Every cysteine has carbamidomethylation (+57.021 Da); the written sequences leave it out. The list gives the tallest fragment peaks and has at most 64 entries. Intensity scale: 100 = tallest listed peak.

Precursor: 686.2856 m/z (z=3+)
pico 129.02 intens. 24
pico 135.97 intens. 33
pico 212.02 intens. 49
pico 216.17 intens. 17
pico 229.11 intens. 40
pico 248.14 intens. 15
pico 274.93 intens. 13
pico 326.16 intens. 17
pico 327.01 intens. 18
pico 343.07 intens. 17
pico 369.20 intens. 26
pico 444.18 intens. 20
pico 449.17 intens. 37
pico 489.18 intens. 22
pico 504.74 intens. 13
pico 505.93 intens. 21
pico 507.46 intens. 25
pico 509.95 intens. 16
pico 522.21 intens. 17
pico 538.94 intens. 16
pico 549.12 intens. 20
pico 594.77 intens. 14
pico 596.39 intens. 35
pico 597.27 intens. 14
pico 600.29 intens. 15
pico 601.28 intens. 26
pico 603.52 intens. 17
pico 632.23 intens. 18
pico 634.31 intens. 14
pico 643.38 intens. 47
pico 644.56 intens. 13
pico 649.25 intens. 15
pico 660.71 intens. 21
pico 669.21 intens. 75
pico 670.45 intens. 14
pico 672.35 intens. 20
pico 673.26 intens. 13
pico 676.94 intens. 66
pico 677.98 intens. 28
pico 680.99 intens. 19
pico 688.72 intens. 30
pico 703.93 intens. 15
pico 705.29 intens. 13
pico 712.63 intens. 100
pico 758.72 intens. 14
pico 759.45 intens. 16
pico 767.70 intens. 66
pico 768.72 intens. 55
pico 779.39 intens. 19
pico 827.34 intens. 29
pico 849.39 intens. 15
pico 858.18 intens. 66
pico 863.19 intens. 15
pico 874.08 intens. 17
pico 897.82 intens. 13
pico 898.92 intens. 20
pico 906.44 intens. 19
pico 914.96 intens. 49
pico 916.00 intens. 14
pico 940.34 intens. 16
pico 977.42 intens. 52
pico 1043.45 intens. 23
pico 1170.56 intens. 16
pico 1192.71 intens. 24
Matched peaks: 248.14 y2 +TK | 449.17 y4 +SN | 596.39 y5 +F | 940.34 y8 +NTE | 1192.71 y10 +DH | 676.94 y11++ +C | 712.63 y12++ +A | 858.18 y14++ +YQ | 914.96 y15++ +N | 229.11 b2 +NN | 343.07 b3 +N | 634.31 b5 +YQ | 705.29 b6 +A | 212.02 b2-NH3 | 326.16 b3-NH3 | 489.18 b4-NH3 | 135.97 imm. Y | 597.27 y5 13C
Interpretation: NNNYQACDHNTEFSNTK (prob. 99%)
Modifications: only the fixed ones | Precursor error: +0.4 ppm | Explained intensity: 37% | From protein: Isoform 2 of E3 ubiquitin-protein ligase RNF128 (RNF128, Q8TEB7-2) | Position in protein: 72-88 | Organism: Homo sapiens | Residues the ladder does not order: Y4-Q5, D8-H9, N10-E12, S14-N15, T16-K17

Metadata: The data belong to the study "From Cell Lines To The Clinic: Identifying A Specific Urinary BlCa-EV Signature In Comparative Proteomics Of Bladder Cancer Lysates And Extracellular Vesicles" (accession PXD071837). The sample was prepared from Homo sapiens. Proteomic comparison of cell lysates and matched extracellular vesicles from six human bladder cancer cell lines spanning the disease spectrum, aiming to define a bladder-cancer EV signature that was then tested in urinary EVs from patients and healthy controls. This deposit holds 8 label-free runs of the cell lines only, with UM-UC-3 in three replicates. The sample was digested using trypsin. Spectra were recorded on Orbitrap Eclipse using HCD fragmentation. Fragment masses are of low resolution, good to about 0.5 m/z.